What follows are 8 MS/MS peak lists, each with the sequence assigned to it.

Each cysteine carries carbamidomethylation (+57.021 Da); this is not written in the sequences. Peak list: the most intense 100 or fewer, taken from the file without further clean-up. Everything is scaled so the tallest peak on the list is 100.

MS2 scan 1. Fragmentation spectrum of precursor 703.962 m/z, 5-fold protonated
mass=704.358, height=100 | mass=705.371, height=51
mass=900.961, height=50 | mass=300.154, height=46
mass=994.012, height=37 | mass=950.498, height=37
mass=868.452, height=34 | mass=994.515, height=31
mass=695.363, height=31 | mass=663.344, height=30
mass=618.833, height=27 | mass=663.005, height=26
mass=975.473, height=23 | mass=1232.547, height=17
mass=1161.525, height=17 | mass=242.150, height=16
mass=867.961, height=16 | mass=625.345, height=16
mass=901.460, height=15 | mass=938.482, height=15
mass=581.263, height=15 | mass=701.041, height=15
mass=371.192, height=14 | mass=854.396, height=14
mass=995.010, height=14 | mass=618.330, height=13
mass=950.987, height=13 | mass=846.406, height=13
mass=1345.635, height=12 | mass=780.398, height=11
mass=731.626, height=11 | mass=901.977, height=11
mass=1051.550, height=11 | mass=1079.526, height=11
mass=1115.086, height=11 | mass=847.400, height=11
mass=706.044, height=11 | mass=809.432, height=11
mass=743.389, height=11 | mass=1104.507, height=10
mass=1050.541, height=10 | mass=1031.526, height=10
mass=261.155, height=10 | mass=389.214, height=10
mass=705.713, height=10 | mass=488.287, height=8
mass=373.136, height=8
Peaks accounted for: y2 +NK 261.155, y3 +Q 389.214, y4 +V 488.287, y5 +H 625.345, y13++ 780.398, y15++ +LQ 900.961, y16++ +V 950.498, y17++ +S 994.012, y17+++ 663.005, y18++ +L 1050.541, y20+++ +GA 743.389, b3 +AID 300.154, b4 +A 371.192, b12 1345.635, internal LQ 242.150, internal NEE 373.136, y17+++ 13C 663.344, y15++ 13C 901.460, y17++ 13C 994.515, y17++ 13C2 995.010
Call: AIDALREFNEEGALSVLQQFKESDLSHVQNK
How sure: 0.90

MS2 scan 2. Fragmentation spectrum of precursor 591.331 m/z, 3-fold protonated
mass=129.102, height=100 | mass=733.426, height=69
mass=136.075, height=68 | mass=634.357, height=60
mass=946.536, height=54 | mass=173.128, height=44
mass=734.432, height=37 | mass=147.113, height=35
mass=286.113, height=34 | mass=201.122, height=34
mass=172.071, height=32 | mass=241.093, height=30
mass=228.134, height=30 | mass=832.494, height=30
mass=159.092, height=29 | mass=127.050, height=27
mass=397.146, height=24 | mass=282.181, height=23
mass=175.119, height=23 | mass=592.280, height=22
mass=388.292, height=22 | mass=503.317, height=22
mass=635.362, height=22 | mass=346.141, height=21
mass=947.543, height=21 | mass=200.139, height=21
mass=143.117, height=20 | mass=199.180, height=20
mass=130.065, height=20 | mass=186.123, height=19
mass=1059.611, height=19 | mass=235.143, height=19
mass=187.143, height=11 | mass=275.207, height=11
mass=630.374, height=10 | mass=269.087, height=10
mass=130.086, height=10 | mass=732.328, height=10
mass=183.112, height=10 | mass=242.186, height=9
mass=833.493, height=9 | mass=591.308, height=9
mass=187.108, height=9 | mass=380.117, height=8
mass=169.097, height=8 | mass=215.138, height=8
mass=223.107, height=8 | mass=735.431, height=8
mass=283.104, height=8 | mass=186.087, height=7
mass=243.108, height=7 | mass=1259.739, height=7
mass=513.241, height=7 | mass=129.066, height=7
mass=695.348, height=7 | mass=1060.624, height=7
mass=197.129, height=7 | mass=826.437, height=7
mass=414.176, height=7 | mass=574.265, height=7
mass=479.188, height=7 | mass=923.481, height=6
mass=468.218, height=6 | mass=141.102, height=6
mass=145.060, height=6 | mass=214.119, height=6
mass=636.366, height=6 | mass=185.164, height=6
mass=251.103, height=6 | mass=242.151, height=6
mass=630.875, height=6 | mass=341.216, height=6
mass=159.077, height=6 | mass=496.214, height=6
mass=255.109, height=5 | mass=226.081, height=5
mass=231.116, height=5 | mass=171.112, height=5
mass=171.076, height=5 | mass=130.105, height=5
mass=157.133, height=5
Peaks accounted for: y1 +K 147.113, y2 +K 275.207, y3 +L 388.292, y4 +D 503.317, y5 +M 634.357, y6 +V 733.426, y7 +V 832.494, y8 +N 946.536, y9 +L 1059.611, y11 +SL 1259.739, y11++ 630.374, b3 +GGG 172.071, b4 +N 286.113, b5 +Q 414.176, b6 +V 513.241, b9 +SLL 826.437, y1-H2O 129.102, y1-NH3 130.086, b4-NH3 269.087, b5-NH3 397.146, b6-NH3 496.214, b8-H2O 695.348, internal LLN 341.216, internal VMD 346.141, y1-H2O 13C 130.105, y11++ 13C 630.875, y5 13C 635.362, y5 13C2 636.366, y6 13C 734.432, y6 13C2 735.431, y7 13C 833.493, y8 13C 947.543
Call: GGGNQVSLLNVVMDLKK
How sure: 0.99

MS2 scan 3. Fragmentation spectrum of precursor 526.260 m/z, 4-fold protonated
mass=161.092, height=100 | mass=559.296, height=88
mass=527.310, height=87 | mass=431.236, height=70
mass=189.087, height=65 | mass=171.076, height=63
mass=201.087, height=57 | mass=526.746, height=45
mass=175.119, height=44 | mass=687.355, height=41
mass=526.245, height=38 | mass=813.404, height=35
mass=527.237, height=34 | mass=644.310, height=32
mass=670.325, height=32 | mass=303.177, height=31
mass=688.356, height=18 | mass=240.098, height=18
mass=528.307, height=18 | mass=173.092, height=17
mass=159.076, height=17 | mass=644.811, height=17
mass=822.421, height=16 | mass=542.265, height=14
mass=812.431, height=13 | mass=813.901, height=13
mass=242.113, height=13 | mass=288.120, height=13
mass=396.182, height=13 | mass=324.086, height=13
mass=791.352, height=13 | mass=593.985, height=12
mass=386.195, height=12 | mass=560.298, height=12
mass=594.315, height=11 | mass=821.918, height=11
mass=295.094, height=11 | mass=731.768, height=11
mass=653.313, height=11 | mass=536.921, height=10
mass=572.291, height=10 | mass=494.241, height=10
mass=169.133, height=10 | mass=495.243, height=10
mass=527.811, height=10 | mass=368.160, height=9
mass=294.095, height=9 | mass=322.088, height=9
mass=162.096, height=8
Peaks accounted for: y1 +R 175.119, y2 +Q 303.177, y3 +Q 431.236, y4 +Q 559.296, y5 +Q 687.355, y13++ 821.918, b2 +TS 189.087, b12++ 644.310, y4-NH3 542.265, y5-NH3 670.325, y13-NH3++ 813.404, b2-H2O 171.076, b3-H2O 242.113, a2 161.092, internal SA 159.076, internal AE-CO 173.092, internal AE 201.087, internal SAE 288.120, internal PSHHL 572.291, a2 13C 162.096, y4 13C 560.298, b12++ 13C 644.811, y5 13C 688.356, y13-NH3++ 13C 813.901, y13++ 13C 822.421
Call: TSAEAPSHHLQQQQQQQR
How sure: 0.90

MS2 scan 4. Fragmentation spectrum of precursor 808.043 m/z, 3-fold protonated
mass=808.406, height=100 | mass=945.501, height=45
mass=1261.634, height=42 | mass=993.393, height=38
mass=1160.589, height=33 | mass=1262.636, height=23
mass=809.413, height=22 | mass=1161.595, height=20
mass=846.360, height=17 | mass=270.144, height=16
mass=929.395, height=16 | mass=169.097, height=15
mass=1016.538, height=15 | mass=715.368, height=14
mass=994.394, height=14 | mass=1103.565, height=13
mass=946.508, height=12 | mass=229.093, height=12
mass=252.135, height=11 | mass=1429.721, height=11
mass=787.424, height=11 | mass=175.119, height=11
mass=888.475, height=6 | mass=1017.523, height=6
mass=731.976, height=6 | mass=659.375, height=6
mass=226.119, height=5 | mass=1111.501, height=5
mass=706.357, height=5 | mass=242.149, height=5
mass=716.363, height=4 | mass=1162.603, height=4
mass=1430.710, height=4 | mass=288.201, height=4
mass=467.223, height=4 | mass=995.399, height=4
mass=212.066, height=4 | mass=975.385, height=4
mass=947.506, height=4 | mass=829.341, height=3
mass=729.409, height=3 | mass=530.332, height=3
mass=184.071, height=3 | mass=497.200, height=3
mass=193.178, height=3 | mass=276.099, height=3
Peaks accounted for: y1 +R 175.119, y2 +L 288.201, y4 +EL 530.332, y5 +E 659.375, y6 +Q 787.424, y7 +T 888.475, y8 +G 945.501, y9 +A 1016.538, y10 +S 1103.565, y11 +G 1160.589, y12 +T 1261.634, y14 +PA 1429.721, y14++ 715.368, b2 +NN 229.093, b8 846.360, b9 +M[+15.9949] 993.393, b9++ 497.200, y14-H2O++ 706.357, b2-NH3 212.066, b8-NH3 829.341, b9-CH4SO 929.395, b9-H2O 975.385, internal PA 169.097, internal PAT-H2O 252.135, internal PAT 270.144, y8 13C 946.508, y8 13C2 947.506, b9 13C 994.394, b9 13C2 995.399, y11 13C 1161.595, y11 13C2 1162.603, y12 13C 1262.636
Call: NNDKTDTGM[+15.9949]PATGSAGTQEELLR
How sure: 0.99

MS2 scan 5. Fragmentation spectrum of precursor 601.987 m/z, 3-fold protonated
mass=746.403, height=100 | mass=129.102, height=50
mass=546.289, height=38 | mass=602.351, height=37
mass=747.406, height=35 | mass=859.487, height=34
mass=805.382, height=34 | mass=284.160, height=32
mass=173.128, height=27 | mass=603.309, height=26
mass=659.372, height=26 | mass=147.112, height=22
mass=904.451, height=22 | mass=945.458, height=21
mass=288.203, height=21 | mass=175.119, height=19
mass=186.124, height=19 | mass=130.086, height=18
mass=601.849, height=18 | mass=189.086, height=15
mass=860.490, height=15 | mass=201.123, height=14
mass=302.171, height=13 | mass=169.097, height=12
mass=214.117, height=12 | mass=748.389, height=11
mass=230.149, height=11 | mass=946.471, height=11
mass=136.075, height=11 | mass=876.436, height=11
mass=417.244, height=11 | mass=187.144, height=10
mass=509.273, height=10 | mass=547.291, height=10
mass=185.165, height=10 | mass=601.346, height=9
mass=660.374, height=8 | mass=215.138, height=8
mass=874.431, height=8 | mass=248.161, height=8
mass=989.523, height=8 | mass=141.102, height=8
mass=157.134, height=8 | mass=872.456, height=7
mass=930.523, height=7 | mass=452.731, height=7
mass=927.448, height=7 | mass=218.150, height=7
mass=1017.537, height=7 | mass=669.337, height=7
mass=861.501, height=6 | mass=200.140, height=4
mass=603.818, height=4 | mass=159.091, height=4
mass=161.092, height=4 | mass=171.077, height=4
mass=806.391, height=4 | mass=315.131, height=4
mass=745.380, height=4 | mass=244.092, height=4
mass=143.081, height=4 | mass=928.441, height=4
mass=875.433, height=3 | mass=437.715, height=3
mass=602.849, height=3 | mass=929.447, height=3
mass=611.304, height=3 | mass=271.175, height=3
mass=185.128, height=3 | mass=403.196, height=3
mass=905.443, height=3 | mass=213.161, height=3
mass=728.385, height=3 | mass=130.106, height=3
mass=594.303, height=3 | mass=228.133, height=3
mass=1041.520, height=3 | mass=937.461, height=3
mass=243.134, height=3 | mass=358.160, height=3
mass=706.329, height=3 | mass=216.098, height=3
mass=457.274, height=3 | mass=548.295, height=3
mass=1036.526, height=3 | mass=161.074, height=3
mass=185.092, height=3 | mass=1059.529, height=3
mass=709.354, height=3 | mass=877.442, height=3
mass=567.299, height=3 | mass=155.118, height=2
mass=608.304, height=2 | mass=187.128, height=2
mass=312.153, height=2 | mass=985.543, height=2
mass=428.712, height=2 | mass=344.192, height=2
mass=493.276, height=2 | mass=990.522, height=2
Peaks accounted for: y1 +R 175.119, y2 +I 288.203, y3 +E 417.244, y4 +E 546.289, y5 +L 659.372, y6 +S 746.403, y7 +I 859.487, y8 +A 930.523, b2 +TK 230.149, b3 +N 344.192, b4 +L 457.274, b7 +SSN 745.380, b8 +E 874.431, b8++ 437.715, b9 +A 945.458, y2-NH3 271.175, y6-H2O 728.385, b8-H2O++ 428.712, b9-H2O 927.448, b10-NH3 1041.520, internal NEA 315.131, y4 13C 547.291, y4 13C2 548.295, y5 13C 660.374, y6 13C 747.406, y7 13C 860.490, y7 13C2 861.501, b8 13C 875.433
Call: TKNLSSNEAISLEEIR
How sure: 0.98

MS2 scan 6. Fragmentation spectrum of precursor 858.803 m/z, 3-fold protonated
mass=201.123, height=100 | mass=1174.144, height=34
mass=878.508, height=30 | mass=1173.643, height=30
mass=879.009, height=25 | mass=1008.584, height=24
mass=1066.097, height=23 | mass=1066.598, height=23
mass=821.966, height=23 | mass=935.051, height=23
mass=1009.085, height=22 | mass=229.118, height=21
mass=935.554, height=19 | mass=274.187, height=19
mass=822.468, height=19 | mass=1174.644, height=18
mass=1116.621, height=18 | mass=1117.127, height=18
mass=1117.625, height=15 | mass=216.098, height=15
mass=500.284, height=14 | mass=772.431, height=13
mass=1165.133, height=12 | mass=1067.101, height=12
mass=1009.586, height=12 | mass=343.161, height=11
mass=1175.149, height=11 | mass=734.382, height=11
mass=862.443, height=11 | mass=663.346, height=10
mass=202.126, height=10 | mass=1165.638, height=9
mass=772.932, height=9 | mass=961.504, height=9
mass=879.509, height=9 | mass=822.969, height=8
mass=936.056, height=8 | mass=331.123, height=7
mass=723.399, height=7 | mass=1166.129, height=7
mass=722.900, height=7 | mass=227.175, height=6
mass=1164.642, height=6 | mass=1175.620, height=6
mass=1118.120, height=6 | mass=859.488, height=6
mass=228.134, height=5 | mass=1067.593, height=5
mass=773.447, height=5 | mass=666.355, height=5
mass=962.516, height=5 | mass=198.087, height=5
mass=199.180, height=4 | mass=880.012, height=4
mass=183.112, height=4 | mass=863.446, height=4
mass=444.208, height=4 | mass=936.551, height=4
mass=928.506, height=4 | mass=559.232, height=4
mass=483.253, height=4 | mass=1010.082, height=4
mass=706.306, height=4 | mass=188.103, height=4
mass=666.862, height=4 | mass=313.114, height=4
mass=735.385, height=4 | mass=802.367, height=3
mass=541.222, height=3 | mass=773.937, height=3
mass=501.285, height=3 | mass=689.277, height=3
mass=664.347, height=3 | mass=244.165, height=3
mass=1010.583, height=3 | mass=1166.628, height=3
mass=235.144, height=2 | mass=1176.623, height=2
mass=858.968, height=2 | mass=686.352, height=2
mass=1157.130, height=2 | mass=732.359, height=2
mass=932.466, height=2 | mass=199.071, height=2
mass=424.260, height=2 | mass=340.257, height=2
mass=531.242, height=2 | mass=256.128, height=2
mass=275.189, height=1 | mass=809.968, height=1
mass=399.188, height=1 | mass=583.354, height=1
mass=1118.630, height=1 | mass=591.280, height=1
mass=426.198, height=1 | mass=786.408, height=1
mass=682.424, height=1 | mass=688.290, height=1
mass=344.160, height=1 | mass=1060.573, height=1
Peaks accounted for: y2 +VR 274.187, y4 +PE 500.284, y5 +Y 663.346, y6 +A 734.382, y7 +Q 862.443, y8 +V 961.504, y9 +V 1060.573, y11++ +RD 666.355, y12++ +L 722.900, y13++ +V 772.431, y14++ +V 821.966, y15++ +L 878.508, y16++ +L 935.051, y17++ +F 1008.584, y18++ +D 1066.097, y19++ +T 1116.621, y20++ +N 1173.643, b2 +DI 229.118, b3 +N 343.161, b4 +T 444.208, b5 +D 559.232, b6 +F 706.306, b8 +LL 932.466, y4-NH3 483.253, y20-H2O++ 1164.642, y20-NH3++ 1165.133, b4-H2O 426.198, b5-H2O 541.222, b6-H2O 688.290, b6-NH3 689.277, b7-NH3 802.367, a2 201.123, a5 531.242, internal NT-CO 188.103, internal NT-H2O 198.087, internal LL-CO 199.180, internal NT 216.098, internal LL 227.175, internal IN 228.134, internal NTD-H2O 313.114, internal NTD 331.123, a2 13C 202.126, y2 13C 275.189, b3 13C 344.160, y4 13C 501.285, y5 13C 664.347, y11++ 13C 666.862, y12++ 13C 723.399, y6 13C 735.385, y13++ 13C 772.932, y14++ 13C 822.468, y14++ 13C2 822.969, y7 13C 863.446, y15++ 13C 879.009, y15++ 13C2 879.509, y15++ 13C3 880.012, y16++ 13C 935.554, y16++ 13C2 936.056, y16++ 13C3 936.551, y8 13C 962.516, y17++ 13C 1009.085, y17++ 13C2 1009.586, y17++ 13C3 1010.082, y18++ 13C 1066.598, y18++ 13C2 1067.101, y18++ 13C3 1067.593, y19++ 13C 1117.127, y19++ 13C2 1117.625, y19++ 13C3 1118.120, y20-NH3++ 13C 1165.638, y20++ 13C 1174.144, y20++ 13C2 1174.644, y20++ 13C3 1175.149
Call: DINTDFLLVVLRDVVQAYPEVR
How sure: 0.99

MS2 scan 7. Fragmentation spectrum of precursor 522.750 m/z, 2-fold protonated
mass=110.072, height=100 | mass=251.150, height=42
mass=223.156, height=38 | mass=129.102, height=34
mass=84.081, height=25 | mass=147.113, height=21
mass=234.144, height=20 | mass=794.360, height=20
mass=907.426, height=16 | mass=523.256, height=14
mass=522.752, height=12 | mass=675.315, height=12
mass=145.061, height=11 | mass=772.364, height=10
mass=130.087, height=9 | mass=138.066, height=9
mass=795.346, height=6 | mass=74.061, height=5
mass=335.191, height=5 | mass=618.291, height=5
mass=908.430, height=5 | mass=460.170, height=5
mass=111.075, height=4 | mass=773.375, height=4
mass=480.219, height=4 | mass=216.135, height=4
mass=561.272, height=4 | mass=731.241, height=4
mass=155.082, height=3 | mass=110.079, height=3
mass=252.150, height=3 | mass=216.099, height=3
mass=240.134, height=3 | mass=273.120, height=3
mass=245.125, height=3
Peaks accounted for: y1 +K 147.113, y2 +S 234.144, y3 +T 335.191, y7 794.360, y8 +L 907.426, b2 +HL 251.150, b4 +ND 480.219, y1-H2O 129.102, y1-NH3 130.087, y2-H2O 216.135, a2 223.156, prec++ 522.752, internal NDET 460.170, imm T 74.061, imm K-NH3 84.081, imm H 110.072, imm H 13C 111.075, prec++ 13C 523.256, y8 13C 908.430
Call: HLNDETTSK
How sure: 0.99

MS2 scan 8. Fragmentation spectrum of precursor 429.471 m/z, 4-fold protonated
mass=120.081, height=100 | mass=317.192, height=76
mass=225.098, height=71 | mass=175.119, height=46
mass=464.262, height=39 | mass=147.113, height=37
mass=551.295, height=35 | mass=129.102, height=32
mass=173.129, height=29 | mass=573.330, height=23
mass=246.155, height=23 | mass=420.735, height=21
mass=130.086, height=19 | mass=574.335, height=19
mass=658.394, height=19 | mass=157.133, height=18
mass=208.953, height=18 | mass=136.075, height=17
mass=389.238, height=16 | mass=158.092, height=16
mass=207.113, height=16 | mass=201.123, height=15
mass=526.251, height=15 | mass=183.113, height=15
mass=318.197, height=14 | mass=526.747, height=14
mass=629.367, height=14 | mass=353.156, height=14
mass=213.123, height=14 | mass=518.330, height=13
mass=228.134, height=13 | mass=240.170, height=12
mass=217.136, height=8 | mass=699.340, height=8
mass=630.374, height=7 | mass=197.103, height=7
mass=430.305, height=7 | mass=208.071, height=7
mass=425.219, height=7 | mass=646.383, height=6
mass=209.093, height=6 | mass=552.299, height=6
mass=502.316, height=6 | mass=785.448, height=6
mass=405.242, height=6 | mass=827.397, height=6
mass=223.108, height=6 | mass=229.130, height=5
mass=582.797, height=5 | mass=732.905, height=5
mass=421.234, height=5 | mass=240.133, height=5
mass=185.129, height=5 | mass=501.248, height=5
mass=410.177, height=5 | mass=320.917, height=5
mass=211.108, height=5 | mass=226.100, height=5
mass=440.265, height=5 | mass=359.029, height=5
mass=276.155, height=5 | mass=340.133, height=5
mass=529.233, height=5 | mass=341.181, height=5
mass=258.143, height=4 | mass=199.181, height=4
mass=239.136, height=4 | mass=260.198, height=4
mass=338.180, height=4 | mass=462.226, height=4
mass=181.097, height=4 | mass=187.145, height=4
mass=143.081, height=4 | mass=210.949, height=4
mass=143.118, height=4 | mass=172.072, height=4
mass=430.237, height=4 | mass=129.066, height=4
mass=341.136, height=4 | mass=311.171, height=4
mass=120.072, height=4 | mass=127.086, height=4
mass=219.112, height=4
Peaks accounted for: y1 +R 175.119, y2 +A 246.155, y3 +A 317.192, y4 +F 464.262, y5 +S 551.295, y5++ 276.155, b2 +SH 225.098, b3 +Q 353.156, b4 +G 410.177, b9++ 526.251, b10++ +L 582.797, y1-NH3 158.092, y2-NH3 229.130, a2 197.103, prec-NH3++++ 425.219, internal AA 143.081, internal LS-CO 173.129, internal LS-H2O 183.113, internal LS 201.123, internal FA 219.112, internal DRQE 529.233, imm F 120.081, b2 13C 226.100, y3 13C 318.197, y5 13C 552.299
Call: SHQGLDRQELSFAAR
How sure: 0.99

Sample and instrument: Species sampled: Homo sapiens. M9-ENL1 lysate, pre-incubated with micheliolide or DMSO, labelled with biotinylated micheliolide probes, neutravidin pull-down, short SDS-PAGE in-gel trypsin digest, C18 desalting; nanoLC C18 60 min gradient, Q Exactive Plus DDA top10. Recorded for this sample: strain: M9-ENL1; material: cell lysate; extract: neutravidin pull-down with biotinylated micheliolide probe. Digest: trypsin. Precursors were fragmented using HCD; instrument: Q Exactive Plus.